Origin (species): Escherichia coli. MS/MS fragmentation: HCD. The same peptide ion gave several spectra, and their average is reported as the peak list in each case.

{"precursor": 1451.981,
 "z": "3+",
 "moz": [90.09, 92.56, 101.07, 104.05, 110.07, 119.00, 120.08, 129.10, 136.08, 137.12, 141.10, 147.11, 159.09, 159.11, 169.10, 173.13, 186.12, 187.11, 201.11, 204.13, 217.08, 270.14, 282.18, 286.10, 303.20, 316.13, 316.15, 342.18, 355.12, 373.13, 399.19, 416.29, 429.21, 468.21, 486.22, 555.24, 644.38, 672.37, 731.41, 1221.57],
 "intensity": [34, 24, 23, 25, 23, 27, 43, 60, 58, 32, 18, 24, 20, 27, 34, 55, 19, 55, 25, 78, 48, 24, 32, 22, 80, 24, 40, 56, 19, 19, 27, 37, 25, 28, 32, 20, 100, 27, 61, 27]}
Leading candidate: VSIDTSSLQYENDDLMRPDFNN(+0.98)DDYAIAC(+57.02)C(+57.02)VSPMIVGK 20% / VSIDTSSLQYENDDLMRPDFN(+0.98)NDDYAIAC(+57.02)C(+57.02)VSPMIVGK 20% / VSIDTSSLQYEN(+0.98)DDLMRPDFNNDDYAIAC(+57.02)C(+57.02)VSPMIVGK 20% / other 40%
The fragments leave the site open.
Matched peaks (first sequence): 101.07: imm(Q), 104.05: imm(M), 120.08: imm(F), 129.10: y1-H2O, 136.08: imm(Y), 147.11: y1, 159.11: a2, 169.10: b2-H2O, 186.12: y2-H2O, 187.11: b2, 204.13: y2, 217.08: internal DT, 282.18: b3-H2O, 303.20: y3, 316.13: internal SPM, 316.15: internal SID, 342.18: internal PMI, 416.29: y4, 429.21: internal SPMI, 644.38: y6, 731.41: y7, 1221.57: y11